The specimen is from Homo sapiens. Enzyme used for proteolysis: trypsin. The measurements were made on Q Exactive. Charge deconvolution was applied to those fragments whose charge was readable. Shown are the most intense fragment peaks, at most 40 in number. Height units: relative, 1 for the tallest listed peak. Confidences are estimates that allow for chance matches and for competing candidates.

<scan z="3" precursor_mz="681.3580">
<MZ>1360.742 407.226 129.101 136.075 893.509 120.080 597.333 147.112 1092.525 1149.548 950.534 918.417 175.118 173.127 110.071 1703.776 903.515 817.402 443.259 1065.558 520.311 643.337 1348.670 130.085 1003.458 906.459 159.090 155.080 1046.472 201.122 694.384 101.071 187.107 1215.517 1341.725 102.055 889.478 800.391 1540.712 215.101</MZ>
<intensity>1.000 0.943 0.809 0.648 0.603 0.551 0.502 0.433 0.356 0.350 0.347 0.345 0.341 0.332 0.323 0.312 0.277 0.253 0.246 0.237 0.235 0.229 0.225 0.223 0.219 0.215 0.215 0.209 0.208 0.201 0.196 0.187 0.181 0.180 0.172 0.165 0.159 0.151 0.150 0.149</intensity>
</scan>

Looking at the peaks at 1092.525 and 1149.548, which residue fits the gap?
They sit 57.023 apart, and that matches glycine (G) (residue mass 57.021).

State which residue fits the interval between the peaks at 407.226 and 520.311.
The observed gap, 113.085, agrees with the residue mass of leucine or isoleucine (L/I), 113.084.

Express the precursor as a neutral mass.
That works out to 2041.052 Da: (m/z − 1.00728) × 3.

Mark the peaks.
| m/z | ion |
|---|---|
| 147.11 | y1 |
| 407.23 | y3 |
| 520.31 | y4 |
| 893.51 | y7 |
| 950.53 | y8 |
| 1065.56 | y9 |
| 1348.67 | y12 |
| 129.10 | b2 2+ |
| 443.26 | b4 |
| 597.33 | b6 |
| 694.38 | b7 |
| 906.46 | b9 |
| 1092.53 | b11 |
| 1149.55 | b12 |
| 130.09 | y1-NH3 |
| 155.08 | internal PG |
| 102.06 | immonium E |
| 136.08 | immonium Y |

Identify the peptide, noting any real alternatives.
KKGEPGPPDADGPLYLPYK, 99%